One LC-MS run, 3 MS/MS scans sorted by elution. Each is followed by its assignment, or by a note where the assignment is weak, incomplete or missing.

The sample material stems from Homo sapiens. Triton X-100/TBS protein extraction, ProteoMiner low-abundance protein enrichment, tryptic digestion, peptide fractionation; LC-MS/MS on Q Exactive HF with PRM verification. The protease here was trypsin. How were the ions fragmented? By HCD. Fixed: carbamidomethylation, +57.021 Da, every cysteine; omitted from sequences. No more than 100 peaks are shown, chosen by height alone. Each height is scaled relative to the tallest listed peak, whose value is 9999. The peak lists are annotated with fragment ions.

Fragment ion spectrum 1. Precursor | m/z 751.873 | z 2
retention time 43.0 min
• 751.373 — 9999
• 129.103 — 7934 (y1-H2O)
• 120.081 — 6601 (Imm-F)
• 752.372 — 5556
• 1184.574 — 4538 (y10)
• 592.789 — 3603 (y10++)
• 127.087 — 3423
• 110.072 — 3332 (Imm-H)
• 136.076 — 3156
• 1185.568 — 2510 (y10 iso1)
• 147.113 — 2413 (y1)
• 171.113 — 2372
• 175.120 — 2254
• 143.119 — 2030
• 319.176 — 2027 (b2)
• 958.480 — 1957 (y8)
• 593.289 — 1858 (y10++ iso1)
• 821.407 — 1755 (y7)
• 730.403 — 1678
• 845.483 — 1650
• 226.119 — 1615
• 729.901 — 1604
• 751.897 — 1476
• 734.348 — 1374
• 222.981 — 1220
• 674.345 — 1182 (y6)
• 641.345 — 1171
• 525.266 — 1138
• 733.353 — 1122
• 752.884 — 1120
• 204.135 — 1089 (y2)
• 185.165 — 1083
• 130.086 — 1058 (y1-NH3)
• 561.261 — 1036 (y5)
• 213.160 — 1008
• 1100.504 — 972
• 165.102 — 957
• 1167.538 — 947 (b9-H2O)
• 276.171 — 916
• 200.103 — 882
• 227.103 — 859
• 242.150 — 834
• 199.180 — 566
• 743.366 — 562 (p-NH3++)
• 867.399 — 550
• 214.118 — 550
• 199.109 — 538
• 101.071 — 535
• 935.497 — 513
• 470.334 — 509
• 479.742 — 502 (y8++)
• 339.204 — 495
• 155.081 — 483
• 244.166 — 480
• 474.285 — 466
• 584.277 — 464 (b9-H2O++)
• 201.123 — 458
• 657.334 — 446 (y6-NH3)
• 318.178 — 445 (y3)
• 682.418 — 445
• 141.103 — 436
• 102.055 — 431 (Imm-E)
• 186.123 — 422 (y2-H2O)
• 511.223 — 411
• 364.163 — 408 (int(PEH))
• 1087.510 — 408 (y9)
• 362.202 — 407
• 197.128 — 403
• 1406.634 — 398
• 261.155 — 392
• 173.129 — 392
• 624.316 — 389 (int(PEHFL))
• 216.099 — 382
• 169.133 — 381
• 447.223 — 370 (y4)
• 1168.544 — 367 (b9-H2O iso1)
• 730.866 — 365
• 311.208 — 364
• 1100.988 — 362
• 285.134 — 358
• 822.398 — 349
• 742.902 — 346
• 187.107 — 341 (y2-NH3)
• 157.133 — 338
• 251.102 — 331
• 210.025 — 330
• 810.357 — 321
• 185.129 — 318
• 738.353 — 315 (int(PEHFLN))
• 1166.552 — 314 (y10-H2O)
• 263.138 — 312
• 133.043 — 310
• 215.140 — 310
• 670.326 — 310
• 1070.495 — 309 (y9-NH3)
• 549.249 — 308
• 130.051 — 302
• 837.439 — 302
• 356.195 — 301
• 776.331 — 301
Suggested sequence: [Carbamyl]-FKPEHFLNENGK
Estimated probability: 0.99
PTMs: carbamylation on the N-terminus
Elemental formula: C68H99N19O20
Source protein: Cytochrome P450 2E1 (CYP2E1, P05181)

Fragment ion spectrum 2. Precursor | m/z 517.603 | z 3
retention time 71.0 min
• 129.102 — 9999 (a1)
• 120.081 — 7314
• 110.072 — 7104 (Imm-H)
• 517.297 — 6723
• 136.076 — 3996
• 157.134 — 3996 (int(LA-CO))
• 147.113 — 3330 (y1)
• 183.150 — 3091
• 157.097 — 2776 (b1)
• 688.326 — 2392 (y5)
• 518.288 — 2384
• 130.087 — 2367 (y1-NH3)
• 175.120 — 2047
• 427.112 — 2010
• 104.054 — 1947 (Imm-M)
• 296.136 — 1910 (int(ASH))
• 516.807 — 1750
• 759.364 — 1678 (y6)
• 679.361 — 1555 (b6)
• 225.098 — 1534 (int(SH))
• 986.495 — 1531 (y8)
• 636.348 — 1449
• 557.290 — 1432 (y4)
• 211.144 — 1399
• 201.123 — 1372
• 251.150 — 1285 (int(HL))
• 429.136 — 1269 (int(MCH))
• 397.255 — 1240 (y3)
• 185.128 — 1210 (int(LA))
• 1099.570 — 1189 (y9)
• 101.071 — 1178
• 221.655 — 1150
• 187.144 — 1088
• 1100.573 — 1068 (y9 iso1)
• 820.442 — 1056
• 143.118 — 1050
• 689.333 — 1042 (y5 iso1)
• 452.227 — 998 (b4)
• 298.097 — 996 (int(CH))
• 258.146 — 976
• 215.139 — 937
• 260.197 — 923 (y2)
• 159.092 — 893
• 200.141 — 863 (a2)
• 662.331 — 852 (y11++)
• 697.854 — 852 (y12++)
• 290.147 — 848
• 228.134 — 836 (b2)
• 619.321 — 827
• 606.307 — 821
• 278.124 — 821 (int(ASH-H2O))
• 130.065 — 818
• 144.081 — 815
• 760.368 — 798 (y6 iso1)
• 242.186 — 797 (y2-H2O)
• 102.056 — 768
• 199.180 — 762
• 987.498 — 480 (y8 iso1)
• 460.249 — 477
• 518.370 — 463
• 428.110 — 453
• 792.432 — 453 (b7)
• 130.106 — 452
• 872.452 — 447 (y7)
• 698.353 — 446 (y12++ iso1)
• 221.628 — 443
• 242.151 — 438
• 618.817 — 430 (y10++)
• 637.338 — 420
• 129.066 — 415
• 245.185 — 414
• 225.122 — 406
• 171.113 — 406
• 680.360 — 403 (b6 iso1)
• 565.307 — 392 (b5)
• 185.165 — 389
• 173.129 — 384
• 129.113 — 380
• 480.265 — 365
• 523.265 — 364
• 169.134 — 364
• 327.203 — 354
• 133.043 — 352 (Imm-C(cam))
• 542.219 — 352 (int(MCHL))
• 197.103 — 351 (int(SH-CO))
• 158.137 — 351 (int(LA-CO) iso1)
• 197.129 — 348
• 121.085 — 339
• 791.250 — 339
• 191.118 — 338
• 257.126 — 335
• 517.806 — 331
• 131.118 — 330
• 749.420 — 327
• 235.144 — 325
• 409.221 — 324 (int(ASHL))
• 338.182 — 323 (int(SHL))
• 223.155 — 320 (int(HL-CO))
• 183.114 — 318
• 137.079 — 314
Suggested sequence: [Carbamyl]-LASHLNLAMCHLK
Estimated probability: 0.99
PTMs: carbamylation on the N-terminus
Elemental formula: C66H111N21O18S2
Source protein: Peptidyl-prolyl cis-trans isomerase FKBP4 (FKBP4, Q02790)

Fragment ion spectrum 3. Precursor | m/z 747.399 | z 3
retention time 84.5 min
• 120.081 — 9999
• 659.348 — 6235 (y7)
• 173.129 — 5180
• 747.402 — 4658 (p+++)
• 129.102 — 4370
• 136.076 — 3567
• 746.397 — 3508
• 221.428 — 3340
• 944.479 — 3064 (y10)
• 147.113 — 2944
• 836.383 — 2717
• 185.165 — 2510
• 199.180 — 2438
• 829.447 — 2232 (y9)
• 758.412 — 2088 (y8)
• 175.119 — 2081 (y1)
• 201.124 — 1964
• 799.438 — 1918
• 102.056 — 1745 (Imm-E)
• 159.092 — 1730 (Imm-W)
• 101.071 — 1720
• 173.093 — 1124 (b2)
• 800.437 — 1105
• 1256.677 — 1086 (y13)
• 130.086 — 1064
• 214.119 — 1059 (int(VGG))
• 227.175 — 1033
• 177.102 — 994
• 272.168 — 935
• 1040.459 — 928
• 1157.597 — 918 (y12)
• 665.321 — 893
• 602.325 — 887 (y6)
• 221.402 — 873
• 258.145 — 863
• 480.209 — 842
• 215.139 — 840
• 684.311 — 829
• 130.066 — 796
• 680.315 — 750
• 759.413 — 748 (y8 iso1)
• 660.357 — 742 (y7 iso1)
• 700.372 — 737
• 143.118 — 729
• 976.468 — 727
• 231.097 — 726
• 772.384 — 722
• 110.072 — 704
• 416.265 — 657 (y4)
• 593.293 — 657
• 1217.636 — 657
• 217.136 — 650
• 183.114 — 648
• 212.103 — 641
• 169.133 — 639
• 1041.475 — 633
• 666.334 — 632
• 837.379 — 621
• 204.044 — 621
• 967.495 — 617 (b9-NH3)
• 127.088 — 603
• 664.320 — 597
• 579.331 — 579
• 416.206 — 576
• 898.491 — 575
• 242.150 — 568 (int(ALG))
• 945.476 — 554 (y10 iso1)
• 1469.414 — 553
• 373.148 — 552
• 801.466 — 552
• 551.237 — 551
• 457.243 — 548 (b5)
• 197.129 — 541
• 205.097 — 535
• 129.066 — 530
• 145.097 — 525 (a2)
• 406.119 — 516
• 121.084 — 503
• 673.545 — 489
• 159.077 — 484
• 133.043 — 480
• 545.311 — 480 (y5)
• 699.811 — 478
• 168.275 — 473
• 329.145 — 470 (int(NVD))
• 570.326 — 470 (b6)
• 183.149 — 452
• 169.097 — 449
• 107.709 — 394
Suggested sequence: TAVNALWGK[Carbamyl]VNVDAVGGEALGR
Estimated probability: 0.70
Lower-ranked matches: [Carbamyl]-TAVNALWGKVNVDAVGGEALGR, 0.25
The doubt is over which residue is modified.
Source protein: Hemoglobin subunit delta (HBD, P02042)